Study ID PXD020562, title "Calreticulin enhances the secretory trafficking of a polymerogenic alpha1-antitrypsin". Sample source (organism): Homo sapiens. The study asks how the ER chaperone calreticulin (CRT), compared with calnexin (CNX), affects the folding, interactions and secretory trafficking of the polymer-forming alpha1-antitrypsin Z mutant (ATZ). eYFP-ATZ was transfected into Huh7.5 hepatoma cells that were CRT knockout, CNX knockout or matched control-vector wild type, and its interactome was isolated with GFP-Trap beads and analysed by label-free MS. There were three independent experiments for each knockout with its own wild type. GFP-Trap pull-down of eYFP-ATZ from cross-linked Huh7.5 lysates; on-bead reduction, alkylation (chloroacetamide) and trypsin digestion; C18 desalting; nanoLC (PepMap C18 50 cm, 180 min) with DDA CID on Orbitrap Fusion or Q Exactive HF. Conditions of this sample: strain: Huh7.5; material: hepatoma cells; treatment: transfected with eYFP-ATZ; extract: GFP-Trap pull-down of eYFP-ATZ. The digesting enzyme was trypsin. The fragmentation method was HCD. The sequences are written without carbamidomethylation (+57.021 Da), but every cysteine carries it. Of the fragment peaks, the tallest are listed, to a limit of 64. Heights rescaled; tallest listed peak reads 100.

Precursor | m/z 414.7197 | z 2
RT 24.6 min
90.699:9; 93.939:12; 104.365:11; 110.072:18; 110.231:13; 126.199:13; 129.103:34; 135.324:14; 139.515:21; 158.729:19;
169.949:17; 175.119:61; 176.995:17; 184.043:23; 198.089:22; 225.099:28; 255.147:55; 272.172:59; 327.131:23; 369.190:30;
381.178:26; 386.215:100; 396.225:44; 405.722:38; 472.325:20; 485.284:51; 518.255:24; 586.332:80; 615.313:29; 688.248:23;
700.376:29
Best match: QNTVNPR (confidence 99%)
Mods: none; Calculated mass: 827.4250 Da; Error: -0.1 ppm; Share of listed intensity explained: 54%; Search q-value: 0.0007; Order taken from the database: none
Fragment assignments:
m/z 386.215: y3
m/z 586.332: y5
m/z 175.119: y1
m/z 272.172: y2
m/z 255.147: y2-NH3
m/z 485.284: y4
m/z 369.190: y3-NH3
m/z 700.376: y6
m/z 225.099: b2-H2O
m/z 327.131: b3-NH3